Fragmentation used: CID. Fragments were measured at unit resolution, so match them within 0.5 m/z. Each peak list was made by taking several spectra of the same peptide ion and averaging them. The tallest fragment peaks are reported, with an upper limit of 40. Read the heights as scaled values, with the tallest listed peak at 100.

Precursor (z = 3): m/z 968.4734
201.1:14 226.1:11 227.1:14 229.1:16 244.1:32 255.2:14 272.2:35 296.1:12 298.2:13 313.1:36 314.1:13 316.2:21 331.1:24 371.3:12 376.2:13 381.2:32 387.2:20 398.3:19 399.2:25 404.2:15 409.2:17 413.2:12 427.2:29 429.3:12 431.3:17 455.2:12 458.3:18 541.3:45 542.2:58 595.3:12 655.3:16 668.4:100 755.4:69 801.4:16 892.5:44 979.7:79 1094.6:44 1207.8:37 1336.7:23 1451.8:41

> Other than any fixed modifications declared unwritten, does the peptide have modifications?
No.

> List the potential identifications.
* QDSIDLFLGNYSVDELDSHSPLSVPR: 99%

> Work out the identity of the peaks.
[(272.2, "y2"), (371.3, "y3"), (458.3, "y4"), (668.4, "y6"), (755.4, "y7"), (892.5, "y8"), (979.7, "y9"), (1094.6, "y10"), (1207.8, "y11"), (1336.7, "y12"), (1451.8, "y13"), (244.1, "b2"), (331.1, "b3"), (255.2, "y2-NH3"), (226.1, "b2-H2O"), (227.1, "b2-NH3"), (313.1, "b3-H2O"), (427.2, "b4-NH3"), (542.2, "b5-NH3"), (655.3, "b6-NH3"), (801.4, "b7-H2O")]

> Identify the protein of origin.
Phosphatidylinositol-3-phosphatase SAC1 (Sacm1l, Q9ES21), residues 492 to 517.